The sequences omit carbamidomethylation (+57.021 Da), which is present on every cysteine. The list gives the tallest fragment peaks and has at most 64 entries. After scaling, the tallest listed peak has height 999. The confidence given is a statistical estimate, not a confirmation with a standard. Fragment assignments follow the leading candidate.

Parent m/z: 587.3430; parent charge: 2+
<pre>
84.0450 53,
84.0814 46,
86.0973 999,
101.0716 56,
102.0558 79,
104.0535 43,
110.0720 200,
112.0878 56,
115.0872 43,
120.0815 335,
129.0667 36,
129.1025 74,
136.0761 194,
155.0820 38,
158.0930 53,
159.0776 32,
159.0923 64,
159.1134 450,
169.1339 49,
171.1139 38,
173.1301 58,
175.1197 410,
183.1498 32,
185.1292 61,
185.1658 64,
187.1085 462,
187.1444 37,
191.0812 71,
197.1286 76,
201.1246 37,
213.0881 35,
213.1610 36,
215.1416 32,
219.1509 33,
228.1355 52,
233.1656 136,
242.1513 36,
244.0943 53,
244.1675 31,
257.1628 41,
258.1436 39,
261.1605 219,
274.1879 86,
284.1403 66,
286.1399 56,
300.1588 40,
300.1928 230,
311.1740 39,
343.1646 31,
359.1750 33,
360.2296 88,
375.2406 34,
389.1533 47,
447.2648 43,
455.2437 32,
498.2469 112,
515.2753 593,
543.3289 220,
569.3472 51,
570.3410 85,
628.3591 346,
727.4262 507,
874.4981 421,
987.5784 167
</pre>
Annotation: y1 at 175.1197, y4 at 515.2753, y5 at 628.3591, y6 at 727.4262, y7 at 874.4981, y8 at 987.5784, b2 at 187.1085, b3 at 300.1928, b4 at 447.2648, y1-NH3 at 158.0930, y4-NH3 at 498.2469, a2 at 159.1134, VL-CO internal at 185.1658, VL internal at 213.1610, LF-CO internal at 233.1656, LF internal at 261.1605, PW internal at 284.1403, VLF internal at 360.2296, imm. L/I at 86.0973, imm. R-NH3 at 112.0878, imm. F at 120.0815, imm. W at 159.0923
Possible identities:
1) SVLFVIPWGR	near certain
Bonds covered: 6 of 9
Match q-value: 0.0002
From protein: Glycerol-3-phosphate dehydrogenase (glpD1, A0ABY3Z5Z3)
Organism: Streptomyces rimosus
Residues whose order the peaks leave open: S1-V2, P7-G9

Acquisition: The analysed material came from Streptomyces rimosus subsp. rimosus. Sample conditions: material: cells. The digesting enzyme was trypsin. Source instrument: Q Exactive HF. Where isotope peaks gave a fragment's charge, it was converted to its singly charged m/z.